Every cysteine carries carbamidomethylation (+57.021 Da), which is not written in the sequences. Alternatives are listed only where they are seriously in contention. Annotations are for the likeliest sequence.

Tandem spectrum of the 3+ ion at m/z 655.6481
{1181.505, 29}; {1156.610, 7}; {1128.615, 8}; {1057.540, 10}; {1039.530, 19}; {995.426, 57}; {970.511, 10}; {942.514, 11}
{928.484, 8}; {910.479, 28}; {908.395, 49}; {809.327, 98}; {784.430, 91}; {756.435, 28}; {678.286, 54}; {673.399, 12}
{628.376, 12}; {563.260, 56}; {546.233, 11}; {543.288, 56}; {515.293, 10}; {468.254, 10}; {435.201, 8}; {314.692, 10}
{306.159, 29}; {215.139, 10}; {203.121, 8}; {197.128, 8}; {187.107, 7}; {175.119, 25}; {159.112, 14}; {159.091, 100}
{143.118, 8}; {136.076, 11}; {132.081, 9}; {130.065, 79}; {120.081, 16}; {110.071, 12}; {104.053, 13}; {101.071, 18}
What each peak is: 175.119: y1 +R | 306.159: y2 +M | 435.201: y3 +E | 563.260: y4 +Q | 678.286: y5 +D | 809.327: y6 +M | 908.395: y7 +V | 995.426: y8 +S | 1181.505: y9 +W | 543.288: b5 | 784.430: b7 +LQ | 970.511: b8 +W | 1057.540: b9 +S | 1156.610: b10 +V | 546.233: y4-NH3 | 1039.530: b9-H2O | 515.293: a5 | 756.435: a7 | 942.514: a8 | 1128.615: a10 | 159.112: internal SV-CO | 187.107: internal SV | 101.071: Imm-Q | 104.053: Imm-M | 159.091: Imm-W
Likeliest peptide: GRISELQWSVMDQEMR - 99%
Mods: none
Calculated mass: 1963.9244 Da
Precursor mass error: -1.0 ppm
Bonds covered: 10 of 15
Protein match: Mitotic spindle assembly checkpoint protein MAD1 (MAD1L1, Q9Y6D9)
Precursor neutral mass: 1963.922 Da

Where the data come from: The material is from Homo sapiens. The sample: strain: HEK293; material: cells; extract: total proteome; method: SILAC labelling; fraction: 06. Digestion protease: trypsin. Fragmentation = HCD.